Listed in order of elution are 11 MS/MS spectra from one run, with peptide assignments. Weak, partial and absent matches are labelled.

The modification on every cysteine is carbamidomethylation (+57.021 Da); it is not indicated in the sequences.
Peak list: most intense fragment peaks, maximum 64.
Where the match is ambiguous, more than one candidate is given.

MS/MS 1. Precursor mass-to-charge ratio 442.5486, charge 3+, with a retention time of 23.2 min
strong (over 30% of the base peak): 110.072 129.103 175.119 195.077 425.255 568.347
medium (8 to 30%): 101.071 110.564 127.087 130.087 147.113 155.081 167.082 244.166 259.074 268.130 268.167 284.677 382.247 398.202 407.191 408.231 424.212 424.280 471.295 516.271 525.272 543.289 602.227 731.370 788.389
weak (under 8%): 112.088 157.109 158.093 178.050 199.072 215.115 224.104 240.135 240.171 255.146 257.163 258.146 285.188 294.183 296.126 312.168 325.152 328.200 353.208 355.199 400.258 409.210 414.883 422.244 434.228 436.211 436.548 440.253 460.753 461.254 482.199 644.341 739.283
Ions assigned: 147.11 y1 +K | 471.30 y4 +PVQ | 568.35 y5 +P | 284.68 y5(2+) | 353.21 y6(2+) +H | 460.75 y8(2+) +SQ | 525.27 y9(2+) +E | 129.10 y1-H2O | 130.09 y1-NH3 | 257.16 y2-H2O | 258.15 y2-NH3 | 516.27 y9-H2O(2+) | 259.07 b2-NH3 | 602.23 b5-H2O | 739.28 b6-H2O | 101.07 a1 | 436.21 p-H2O(3+) | 294.18 PPV internal | 422.24 PPVQ internal | 482.20 ESQH internal | 110.07 imm(H) | 436.55 p-H2O(3+) iso1 | 461.25 y8(2+) iso1
Candidates:
#1 QM[Oxidation]ESQHPPVQK isolated at M+1	confident
Modifications: oxidation on M2; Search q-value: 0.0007

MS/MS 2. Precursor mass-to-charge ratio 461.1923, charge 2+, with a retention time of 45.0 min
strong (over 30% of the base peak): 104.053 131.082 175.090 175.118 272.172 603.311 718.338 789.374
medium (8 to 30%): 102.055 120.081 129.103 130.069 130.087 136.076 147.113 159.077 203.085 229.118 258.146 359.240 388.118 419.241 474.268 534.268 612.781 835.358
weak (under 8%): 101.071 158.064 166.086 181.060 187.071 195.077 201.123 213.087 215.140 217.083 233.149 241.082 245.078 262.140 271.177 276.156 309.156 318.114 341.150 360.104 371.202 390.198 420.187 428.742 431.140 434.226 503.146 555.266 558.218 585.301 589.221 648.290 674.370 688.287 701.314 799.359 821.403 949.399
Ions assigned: 175.12 y1 +R | 272.17 y2 +P | 419.24 y3 +F | 534.27 y4 +D | 241.08 b2 +EE[Dehydrated] | 388.12 b3 +M[Oxidation] | 503.15 b4 +D | 102.06 a1 | 213.09 a2 | 104.05 imm(M) | 120.08 imm(F)
Candidates:
#1 EE[Dehydrated]M[Oxidation]DFPR	doubtful
#2 E[Dehydrated]EM[Oxidation]DFPR	doubtful
#3 EEM[Oxidation]D[Dehydrated]FPR	doubtful

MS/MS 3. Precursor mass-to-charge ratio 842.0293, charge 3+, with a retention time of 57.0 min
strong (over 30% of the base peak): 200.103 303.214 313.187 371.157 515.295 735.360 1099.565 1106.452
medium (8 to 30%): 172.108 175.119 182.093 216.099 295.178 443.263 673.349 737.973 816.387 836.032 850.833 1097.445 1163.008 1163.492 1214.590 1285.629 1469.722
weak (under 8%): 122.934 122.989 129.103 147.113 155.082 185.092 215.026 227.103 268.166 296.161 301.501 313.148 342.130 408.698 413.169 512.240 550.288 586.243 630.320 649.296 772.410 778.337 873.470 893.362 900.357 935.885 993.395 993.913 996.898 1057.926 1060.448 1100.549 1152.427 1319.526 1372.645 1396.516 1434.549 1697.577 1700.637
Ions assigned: 175.12 y1 +R | 303.21 y2 +K | 515.30 y4 +PD | 630.32 y5 +D | 816.39 y7 +GE | 408.70 y7(2+) | 1060.45 y9 +ED | 1319.53 y12 +SGD | 1434.55 y13 +D | 1700.64 y15 +HE | 850.83 y15(2+) | 900.36 y16(2+) +V | 935.89 y17(2+) +A | 993.40 y18(2+) +D | 1057.93 y19(2+) +E | 1106.45 y20(2+) +P | 737.97 y20(3+) | 1163.01 y21(2+) +I | 200.10 b2 +QA | 313.19 b3 +I | 1097.45 y20-H2O(2+) | 182.09 b2-H2O | 295.18 b3-H2O | 296.16 b3-NH3 | 996.90 b19-NH3(2+) | 172.11 a2 | 836.03 p-H2O(3+) | 227.10 PE internal | 342.13 PED internal | 413.17 PEDA internal | 649.30 PEDAVH internal
Candidates:
#1 QAIPEDAVHEDSGDEDGEDPDKR	confident
Modifications: none; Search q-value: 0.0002

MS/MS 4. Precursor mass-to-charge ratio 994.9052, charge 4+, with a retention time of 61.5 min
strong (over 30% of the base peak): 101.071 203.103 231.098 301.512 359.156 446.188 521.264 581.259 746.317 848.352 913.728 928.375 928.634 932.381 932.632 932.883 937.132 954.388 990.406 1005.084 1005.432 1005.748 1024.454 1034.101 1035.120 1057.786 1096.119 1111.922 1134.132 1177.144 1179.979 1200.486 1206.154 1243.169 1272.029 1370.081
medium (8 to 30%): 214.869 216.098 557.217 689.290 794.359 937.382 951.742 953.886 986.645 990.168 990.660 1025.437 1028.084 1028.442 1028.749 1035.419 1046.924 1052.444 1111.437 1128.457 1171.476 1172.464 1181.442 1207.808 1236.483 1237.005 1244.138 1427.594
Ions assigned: 521.26 y5 | 794.36 y8 +SAD | 1024.45 y10 +TE | 581.26 y11(2+) +H | 689.29 y13(2+) +SE | 746.32 y14(2+) +N | 953.89 y18(2+) | 1046.92 y20(2+) +AD | 1111.44 y21(2+) +E | 1179.98 y22(2+) +H | 1272.03 y24(2+) +AL | 848.35 y24(3+) | 1370.08 y26(2+) +PV | 913.73 y26(3+) | 1427.59 y27(2+) +N[Deamidated] | 937.13 y35(4+) | 231.10 b2 +TE | 359.16 b3 +Q | 446.19 b4 +S | 1035.42 b19(2+) | 557.22 b5-H2O | 203.10 a2 | 990.41 p-NH3(4+) | 216.10 QS internal | 101.07 imm(Q) | 937.38 y35(4+) iso1 | 954.39 y18(2+) iso1 | 990.66 p-NH3(4+) iso1
Candidates:
#1 TEQSENDASCN[Deamidated]PVALHEADGDQDNSEHTESADTSTGR isolated at M+1	tentative
#2 TEQSEN[Deamidated]DASCNPVALHEADGDQDNSEHTESADTSTGR isolated at M+1	doubtful

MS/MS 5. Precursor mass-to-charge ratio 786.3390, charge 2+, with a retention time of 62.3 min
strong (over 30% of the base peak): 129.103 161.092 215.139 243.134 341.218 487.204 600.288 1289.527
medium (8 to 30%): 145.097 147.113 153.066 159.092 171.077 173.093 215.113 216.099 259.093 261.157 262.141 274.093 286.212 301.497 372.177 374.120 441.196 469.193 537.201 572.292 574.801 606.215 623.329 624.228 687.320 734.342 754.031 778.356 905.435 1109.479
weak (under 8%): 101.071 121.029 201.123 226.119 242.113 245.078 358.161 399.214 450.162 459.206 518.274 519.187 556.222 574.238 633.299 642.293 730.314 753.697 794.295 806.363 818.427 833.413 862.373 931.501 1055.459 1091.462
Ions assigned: 161.09 y2 +AA | 262.14 y3 +T | 243.13 b2 +LE | 372.18 b3 +E | 487.20 b4 +D | 600.29 b5 +I | 687.32 b6 +S | 469.19 b4-H2O | 1091.46 b10-H2O | 215.14 a2 | 459.21 a4 | 572.29 a5 | 358.16 EDI internal | 374.12 EED internal
Candidates:
#1 LEEDISSSM[Oxidation]TNSTAA	confident
Modifications: oxidation on M9; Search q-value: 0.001

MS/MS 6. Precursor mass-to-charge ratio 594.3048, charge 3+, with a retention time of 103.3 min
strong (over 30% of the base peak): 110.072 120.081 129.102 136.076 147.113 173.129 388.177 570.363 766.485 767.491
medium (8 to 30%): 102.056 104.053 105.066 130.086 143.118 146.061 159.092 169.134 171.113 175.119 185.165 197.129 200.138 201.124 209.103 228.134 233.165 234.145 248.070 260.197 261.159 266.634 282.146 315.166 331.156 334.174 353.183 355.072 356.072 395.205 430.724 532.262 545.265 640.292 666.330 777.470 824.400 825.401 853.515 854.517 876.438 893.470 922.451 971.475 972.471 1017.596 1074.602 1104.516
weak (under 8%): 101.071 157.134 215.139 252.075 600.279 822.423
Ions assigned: 147.11 y1 +K | 260.20 y2 +L | 893.47 y7 | 822.42 y14(2+) | 209.10 b2 +HA | 395.21 b4 +SV | 532.26 b5 +H | 266.63 b5(2+) | 331.16 b6(2+) +E | 388.18 b7(2+) +N | 640.29 b11(2+) | 129.10 y1-H2O | 130.09 y1-NH3 | 876.44 y7-NH3 | 315.17 LNS internal | 102.06 imm(E) | 110.07 imm(H) | 159.09 imm(W)
Candidates:
#1 HASVHENLNSW[Trp->Kynurenin]IELK	fairly confident
Modifications: oxidation to kynurenine on W11; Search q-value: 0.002

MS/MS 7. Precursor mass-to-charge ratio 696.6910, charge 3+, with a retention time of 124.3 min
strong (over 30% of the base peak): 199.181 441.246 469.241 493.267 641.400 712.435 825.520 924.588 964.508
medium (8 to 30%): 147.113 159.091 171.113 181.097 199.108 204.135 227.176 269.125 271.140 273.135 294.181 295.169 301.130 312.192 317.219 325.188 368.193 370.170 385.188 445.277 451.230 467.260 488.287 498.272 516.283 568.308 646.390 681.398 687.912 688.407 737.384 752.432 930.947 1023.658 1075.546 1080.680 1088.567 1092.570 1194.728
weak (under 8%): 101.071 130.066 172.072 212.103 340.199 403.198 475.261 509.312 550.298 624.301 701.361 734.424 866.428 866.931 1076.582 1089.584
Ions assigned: 147.11 y1 +K | 204.14 y3(2+) +FL | 1088.57 y9 | 701.36 y12(2+) +AQN | 866.43 y15(2+) +SGW | 930.95 y16(2+) +E | 227.18 b2 +LI | 199.18 a2 | 101.07 imm(Q) | 159.09 imm(W) | 866.93 y15(2+) iso1
Candidates:
#1 LIESGWAQNPDERPSFLK isolated at M+1	tentative

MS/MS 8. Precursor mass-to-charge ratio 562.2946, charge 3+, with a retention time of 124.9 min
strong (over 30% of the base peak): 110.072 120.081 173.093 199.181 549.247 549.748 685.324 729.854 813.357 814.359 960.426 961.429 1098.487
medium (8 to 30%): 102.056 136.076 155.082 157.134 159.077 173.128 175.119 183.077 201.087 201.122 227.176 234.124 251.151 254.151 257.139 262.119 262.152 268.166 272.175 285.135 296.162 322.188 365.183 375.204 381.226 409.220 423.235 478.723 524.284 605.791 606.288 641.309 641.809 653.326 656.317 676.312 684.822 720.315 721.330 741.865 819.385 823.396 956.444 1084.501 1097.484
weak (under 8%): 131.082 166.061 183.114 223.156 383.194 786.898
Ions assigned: 175.12 y1 +R | 262.15 y2 +S | 720.32 y6 | 819.39 y7 +V | 956.44 y8 +H | 478.72 y8(2+) | 1084.50 y9 +Q | 656.32 y11(2+) +NL | 729.85 y12(2+) +F | 227.18 b2 +LL | 199.18 a2 | 375.20 LFN internal | 102.06 imm(E) | 110.07 imm(H) | 120.08 imm(F)
Candidates:
#1 LLFNLQHVEEAESR	fairly confident
Modifications: none; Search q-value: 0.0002

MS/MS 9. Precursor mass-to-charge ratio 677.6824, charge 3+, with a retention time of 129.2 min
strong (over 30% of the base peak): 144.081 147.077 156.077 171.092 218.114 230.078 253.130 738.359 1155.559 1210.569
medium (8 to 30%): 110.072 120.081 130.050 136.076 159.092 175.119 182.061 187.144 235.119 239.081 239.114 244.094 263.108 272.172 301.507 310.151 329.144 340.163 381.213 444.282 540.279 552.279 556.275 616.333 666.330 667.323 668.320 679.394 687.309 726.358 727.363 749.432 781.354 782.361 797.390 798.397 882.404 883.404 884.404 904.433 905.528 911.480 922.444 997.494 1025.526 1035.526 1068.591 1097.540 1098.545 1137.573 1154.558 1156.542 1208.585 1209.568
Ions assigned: 444.28 y4 | 749.43 y7 +APH | 905.53 y9 +GV | 1068.59 y10 +Y | 244.09 b2 +NE | 110.07 imm(H) | 120.08 imm(F) | 136.08 imm(Y)
Candidates:
#1 NENFAVSTVYGVAPHPSLK isolated at M+1	tentative

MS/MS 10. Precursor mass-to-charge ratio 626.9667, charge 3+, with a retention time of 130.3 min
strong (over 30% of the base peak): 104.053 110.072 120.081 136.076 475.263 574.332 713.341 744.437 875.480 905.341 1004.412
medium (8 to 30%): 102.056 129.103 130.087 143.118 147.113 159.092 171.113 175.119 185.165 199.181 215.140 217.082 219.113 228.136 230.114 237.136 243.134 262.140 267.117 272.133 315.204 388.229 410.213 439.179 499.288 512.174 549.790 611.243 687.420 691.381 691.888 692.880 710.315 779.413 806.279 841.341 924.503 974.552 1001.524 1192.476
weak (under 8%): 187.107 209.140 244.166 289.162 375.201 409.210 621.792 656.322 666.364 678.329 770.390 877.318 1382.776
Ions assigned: 175.12 y1 +R | 289.16 y2 +N | 388.23 y3 +V | 475.26 y4 +S | 574.33 y5 +V | 687.42 y6 +L | 744.44 y7 +G | 875.48 y8 +M | 974.55 y9 +V | 806.28 b7 | 905.34 b8 +V | 1004.41 b9 +V | 1192.48 b11 +MG | 272.13 y2-NH3 | 267.12 a2 | 143.12 GL-CO internal | 171.11 GL internal | 187.11 VS internal | 104.05 imm(M) | 110.07 imm(H) | 136.08 imm(Y)
Candidates:
#1 YMN[Deamidated]GHSDVVMGLVSVNR	fairly confident
Modifications: deamidation on N3; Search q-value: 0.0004

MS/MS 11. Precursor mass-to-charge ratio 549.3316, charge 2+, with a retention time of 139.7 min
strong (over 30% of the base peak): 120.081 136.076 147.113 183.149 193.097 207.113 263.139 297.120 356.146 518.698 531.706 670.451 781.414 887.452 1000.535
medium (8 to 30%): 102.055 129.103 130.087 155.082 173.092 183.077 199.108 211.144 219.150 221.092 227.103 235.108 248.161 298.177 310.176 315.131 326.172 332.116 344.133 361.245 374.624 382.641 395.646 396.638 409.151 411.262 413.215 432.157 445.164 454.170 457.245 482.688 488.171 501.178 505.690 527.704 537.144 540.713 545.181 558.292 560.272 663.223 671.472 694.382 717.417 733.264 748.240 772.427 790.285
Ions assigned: 147.11 y1 +K | 670.45 y6 | 315.13 b3 +EAN | 129.10 y1-H2O | 130.09 y1-NH3 | 183.08 b2-H2O | 297.12 b3-H2O | 102.06 a1 | 173.09 a2
Candidates:
#1 EANLPSILLK	tentative

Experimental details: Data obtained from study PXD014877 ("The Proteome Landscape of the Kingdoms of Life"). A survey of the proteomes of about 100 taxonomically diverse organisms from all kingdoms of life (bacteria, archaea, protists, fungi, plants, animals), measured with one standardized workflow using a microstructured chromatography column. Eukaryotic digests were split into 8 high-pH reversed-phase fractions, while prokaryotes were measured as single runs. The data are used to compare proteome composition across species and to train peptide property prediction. Conditions of this sample: organism: Gallus gallus; fraction: high-pH fraction 7. Peptides were generated by digestion with trypsin. The instrument was Q Exactive, and the fragmentation method was HCD.